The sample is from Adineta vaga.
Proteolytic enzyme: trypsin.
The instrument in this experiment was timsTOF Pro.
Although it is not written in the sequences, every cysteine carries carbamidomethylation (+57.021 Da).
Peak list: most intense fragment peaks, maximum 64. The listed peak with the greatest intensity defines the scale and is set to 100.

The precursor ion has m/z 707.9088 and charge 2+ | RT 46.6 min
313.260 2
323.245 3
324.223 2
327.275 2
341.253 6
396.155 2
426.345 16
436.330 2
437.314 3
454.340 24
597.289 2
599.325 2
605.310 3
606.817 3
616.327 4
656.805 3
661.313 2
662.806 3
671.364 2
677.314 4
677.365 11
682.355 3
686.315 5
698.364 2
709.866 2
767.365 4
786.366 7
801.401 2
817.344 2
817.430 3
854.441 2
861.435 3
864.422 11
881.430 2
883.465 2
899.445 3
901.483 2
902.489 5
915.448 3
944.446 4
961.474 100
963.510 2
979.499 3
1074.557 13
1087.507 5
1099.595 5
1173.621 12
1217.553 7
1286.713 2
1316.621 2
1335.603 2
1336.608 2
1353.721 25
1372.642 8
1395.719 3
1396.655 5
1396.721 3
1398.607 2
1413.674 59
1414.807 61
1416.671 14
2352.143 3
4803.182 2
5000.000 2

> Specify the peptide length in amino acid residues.
It contains 13 residues.

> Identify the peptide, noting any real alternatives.
KLVIPPSLGYGDR
Estimated probability: 99%
Lower-ranked matches: none close

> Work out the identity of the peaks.
961.474 y9, 1414.807 p, 454.340 b4, 426.345 a4, 1074.557 y10, 1173.621 y11, 864.422 y8, 341.253 b3, 767.365 y7, 944.446 y9-NH3, 323.245 b3-H2O, 437.314 b4-NH3, 313.260 a3, 436.330 b4-H2O, 324.223 b3-NH3, 1286.713 y12

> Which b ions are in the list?
b3 and b4.

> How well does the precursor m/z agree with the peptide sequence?
Calc. m/z 707.9063, error +3.6 ppm.

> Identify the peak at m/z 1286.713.
The signal at m/z 1286.713 is annotated y12: the last 12 residues (LVIPPSLGYGDR), charge 1+.

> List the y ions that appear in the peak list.
y7, y8, y9, y10, y11 and y12.